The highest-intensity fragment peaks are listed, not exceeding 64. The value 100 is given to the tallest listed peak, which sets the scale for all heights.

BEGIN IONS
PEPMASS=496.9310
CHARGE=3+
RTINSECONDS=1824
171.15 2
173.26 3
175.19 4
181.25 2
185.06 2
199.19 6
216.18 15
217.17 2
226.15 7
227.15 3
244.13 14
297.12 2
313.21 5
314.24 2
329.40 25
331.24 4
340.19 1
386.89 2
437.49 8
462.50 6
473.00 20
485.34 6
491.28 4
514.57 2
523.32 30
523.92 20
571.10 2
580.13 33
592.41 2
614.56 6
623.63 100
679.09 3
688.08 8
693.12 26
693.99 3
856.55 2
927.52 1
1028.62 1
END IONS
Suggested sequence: NESLTATDGLRGVR
Confidence in the match: firm, 99%
Calculated monoisotopic mass: 1487.7692 Da; Explained intensity: 72%; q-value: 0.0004; Taxon: Homo sapiens; Order taken from the database: S3-L4, T7-D8, G9-V13
Explained peaks: [(175.19, "y1"), (216.18, "a2"), (226.15, "b2-H2O"), (244.13, "b2"), (329.40, "y6^2+"), (437.49, "y8^2+"), (473.00, "y9^2+"), (491.28, "precursor-H2O^3+"), (523.32, "y10^2+"), (580.13, "y11^2+ or b11^2+"), (614.56, "y12-H2O^2+"), (623.63, "y12^2+"), (679.09, "y13-H2O^2+"), (688.08, "y13^2+")]

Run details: Taxonomy: Homo sapiens. Recorded for this sample: strain: MDA-MB-231; material: cell lysate; treatment: plated on fibrillar type I collagen; time: 90 min on collagen; extract: anti-GFP immunoprecipitation (GFP-Trap), on-bead digest. Enzyme used for proteolysis: trypsin. Peptides were fragmented with HCD and the spectra were recorded on Orbitrap Fusion. Expect fragment mass errors of up to 0.5 m/z.